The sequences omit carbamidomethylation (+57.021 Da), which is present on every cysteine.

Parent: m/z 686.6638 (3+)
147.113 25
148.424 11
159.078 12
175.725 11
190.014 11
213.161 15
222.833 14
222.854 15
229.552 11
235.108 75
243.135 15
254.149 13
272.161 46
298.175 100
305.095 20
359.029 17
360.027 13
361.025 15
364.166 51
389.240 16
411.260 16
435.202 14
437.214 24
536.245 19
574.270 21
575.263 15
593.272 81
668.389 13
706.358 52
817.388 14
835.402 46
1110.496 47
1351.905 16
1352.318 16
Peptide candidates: {"(fo)-TAVHHYTGTNIELGTACGK": 0.85}
PTMs: formylation on the N-terminus | Monoisotopic mass: 2056.9636 Da | Explained intensity: 53% | Protein match: Ribosomal protein eL8/eL30/eS12/Gadd45 domain-containing protein (SMACR_05515, A0A8S8ZXR1) | Taxon: Sordaria macrospora | Observed mass: 2056.970 Da | Residues the ladder does not order: T1-H4, Y6-N10, C17-G18
Fragment annotation: y(6) 593.272; y(7) 706.358; y(3) 364.166; b(10) 1110.496; a(3) 272.161; y(8) 835.402; y(1) 147.113; b(4) 437.214; b(5) 574.270; y(5) 536.245; int. IE 243.135; y(6)-H2O 575.263; y(4) 435.202; y(8)-H2O 817.388; int. TG 159.078

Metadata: Sample: Sordaria macrospora. Recorded for this sample: genotype: wild type; medium: SWG medium. Digested with trypsin. Fragmentation by HCD; spectra measured on Q Exactive HF.